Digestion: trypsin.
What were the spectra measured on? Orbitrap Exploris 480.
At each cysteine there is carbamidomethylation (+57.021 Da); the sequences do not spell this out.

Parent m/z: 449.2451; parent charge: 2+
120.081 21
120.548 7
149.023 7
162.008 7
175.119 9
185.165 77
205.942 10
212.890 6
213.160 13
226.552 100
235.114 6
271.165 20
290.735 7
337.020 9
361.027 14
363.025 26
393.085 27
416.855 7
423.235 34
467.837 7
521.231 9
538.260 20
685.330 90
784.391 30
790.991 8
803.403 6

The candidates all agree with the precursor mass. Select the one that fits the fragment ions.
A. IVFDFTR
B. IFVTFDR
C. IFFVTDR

A, which is IVFDFTR. Matched ions (b and y): 6 for A, 3 for B and 2 for C.

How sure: secure, 99%
Fragment matches: 120.081 [imm. F], 175.119 [y1], 185.165 [a2], 213.160 [b2], 423.235 [y3], 521.231 [y4-NH3], 538.260 [y4], 685.330 [y5], 784.391 [y6]